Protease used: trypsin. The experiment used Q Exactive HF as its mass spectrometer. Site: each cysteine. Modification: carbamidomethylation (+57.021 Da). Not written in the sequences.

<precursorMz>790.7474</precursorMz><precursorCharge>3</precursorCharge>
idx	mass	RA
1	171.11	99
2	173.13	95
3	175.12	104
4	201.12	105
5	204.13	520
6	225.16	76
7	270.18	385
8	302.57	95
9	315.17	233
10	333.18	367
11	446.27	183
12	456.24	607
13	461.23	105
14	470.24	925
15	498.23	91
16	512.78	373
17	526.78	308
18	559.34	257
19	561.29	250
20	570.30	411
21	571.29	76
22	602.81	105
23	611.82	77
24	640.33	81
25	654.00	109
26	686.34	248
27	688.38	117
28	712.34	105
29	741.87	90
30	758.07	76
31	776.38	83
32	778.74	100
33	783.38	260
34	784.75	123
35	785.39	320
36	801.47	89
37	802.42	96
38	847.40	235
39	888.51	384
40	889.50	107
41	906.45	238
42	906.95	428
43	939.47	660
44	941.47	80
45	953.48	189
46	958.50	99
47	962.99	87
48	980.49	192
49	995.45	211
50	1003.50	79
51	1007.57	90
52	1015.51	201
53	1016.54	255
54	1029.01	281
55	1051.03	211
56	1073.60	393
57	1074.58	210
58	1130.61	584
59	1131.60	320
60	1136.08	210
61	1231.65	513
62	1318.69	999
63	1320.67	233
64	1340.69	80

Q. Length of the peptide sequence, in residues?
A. Its length is 24 residues.

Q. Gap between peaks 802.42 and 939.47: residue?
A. Between the peaks lies a gap of 137.05, matching histidine (H), for which the residue mass is 137.06.

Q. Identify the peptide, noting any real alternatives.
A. {"VGLADKMSHISTGGGASLELLEGK": "confident, 99%"}

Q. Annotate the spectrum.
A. 204.13: y2, 333.18: y3, 446.27: y4, 559.34: y5, 688.38: y6, 801.47: y7, 888.51: y8, 1073.60: y11, 1130.61: y12, 1231.65: y13, 1318.69: y14, 1015.51: y20++, 1051.03: y21++, 1136.08: y23++, 270.18: b3, 456.24: b5, 802.42: b8, 939.47: b9, 470.24: b9++, 526.78: b10++, 570.30: b11++, 741.87: b16++, 785.39: b17++, 906.45: b19++, 962.99: b20++, 315.17: y3-H2O, 461.23: b9-H2O++, 561.29: b11-H2O++, 611.82: b12-H2O++, 640.33: b13-H2O++, 776.38: b17-H2O++, 784.75: p-H2O+++, 171.11: int(GL), 173.13: int(IS-CO), 201.12: int(IS), 906.95: b19++ isotope